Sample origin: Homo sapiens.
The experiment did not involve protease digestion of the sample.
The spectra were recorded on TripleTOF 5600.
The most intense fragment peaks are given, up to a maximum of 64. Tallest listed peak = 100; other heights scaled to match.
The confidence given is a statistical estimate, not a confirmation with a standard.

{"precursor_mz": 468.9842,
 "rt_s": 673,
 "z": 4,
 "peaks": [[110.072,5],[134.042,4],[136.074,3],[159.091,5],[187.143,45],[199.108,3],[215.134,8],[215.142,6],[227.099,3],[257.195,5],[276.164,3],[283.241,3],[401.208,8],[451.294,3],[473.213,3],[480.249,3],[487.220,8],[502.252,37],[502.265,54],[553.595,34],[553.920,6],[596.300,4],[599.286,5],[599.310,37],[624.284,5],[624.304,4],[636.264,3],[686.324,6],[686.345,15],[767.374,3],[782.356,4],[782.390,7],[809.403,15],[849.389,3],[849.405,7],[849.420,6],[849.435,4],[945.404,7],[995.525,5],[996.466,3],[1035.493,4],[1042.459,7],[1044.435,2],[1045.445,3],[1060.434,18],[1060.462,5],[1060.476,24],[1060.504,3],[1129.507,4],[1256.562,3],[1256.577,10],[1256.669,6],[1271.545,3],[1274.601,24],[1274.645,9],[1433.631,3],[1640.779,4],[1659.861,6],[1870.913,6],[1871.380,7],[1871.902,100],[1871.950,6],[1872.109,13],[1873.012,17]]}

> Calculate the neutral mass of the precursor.
M = (m/z − 1.00728) × 4 = 1871.908 Da.

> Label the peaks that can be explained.
y2 = 276.164, y4 = 502.265, y5 = 599.310, y6 = 686.345, y7 = 849.405, y8 = 1035.493, y11 = 1433.631, y13^3 = 553.595, b2 = 215.142, b10 = 1274.601, b11^2 = 686.324, y13-H2O = 1640.779, b10-H2O = 1256.577, a2 = 187.143, immonium H = 110.072, immonium Y = 136.074, immonium W = 159.091

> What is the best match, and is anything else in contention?
TIPKNM[Oxidation]HWYSPPERT, 0.98